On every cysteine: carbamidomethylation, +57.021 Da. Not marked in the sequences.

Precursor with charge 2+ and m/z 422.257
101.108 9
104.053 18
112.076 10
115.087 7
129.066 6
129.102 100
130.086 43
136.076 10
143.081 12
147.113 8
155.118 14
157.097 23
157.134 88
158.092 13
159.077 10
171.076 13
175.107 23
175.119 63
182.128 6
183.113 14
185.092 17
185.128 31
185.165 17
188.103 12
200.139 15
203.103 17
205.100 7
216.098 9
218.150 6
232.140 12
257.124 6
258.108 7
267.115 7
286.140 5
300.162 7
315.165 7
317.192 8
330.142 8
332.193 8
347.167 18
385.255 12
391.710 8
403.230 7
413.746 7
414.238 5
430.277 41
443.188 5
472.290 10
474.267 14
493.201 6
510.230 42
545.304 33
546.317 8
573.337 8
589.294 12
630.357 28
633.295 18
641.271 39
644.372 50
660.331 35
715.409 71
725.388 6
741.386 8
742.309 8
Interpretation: KAVDIAAR
Certainty: 0.99
Modifications: none
Bonds covered: 6 of 7
Organism: Chlamydomonas reinhardtii
Stretches of unproven order: none
Annotation: 101.11 -> a1, 158.09 -> y1-NH3, 175.12 -> y1, 182.13 -> b2-H2O, 183.11 -> b2-NH3, 200.14 -> b2, 286.14 -> internal-AVD, 317.19 -> y3, 413.75 -> precursor-NH3^2, 414.24 -> b4, 430.28 -> y4, 545.30 -> y5, 644.37 -> y6, 715.41 -> y7

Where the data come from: The sample is from Chlamydomonas reinhardtii. Enzyme: trypsin. Fragmentation was carried out by HCD, with Q Exactive HF as the instrument.